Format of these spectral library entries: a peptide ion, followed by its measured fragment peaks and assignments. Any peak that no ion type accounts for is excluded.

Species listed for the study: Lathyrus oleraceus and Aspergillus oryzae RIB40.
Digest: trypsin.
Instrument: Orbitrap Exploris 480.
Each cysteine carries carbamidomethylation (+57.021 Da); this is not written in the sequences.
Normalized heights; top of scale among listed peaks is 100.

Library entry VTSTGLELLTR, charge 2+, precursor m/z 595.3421
173.13	49	a2
175.12	8	y1
183.11	14	b2-18
201.12	32	b2
270.14	11	b3-18
276.17	8	y2
389.25	8	y3
502.34	16	y4
631.38	32	y5
744.46	24	y6
801.48	60	y7
902.52	29	y8
971.55	8	y9-18
989.56	100	y9
1090.61	28	y10
Estimated confidence: 0.99

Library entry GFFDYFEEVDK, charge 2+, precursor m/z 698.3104
120.08	100	imm F
129.10	7	y1-18
130.09	4	y1-17
136.08	18	imm Y
147.11	4	y1
177.10	54	a2
205.10	24	b2
235.11	6	internal FD-28
262.14	12	y2
263.10	10	internal FD
277.12	4	internal FE
361.21	5	y3
490.25	8	y4
601.29	4	y5-18
619.30	11	y5
766.36	22	y6
929.42	25	y7
1044.46	29	y8
1191.52	19	y9
Estimated confidence: 0.99

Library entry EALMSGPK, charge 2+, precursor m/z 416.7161
129.10	24	y1-18
130.09	28	y1-17
147.11	70	y1
173.09	61	a2
183.08	16	b2-18
242.11	11	internal SGP
244.17	31	y2
284.16	11	y3-17
296.16	21	b3-18
301.19	31	y3
388.22	85	y4
519.26	100	y5
632.35	42	y6
Estimated confidence: 0.99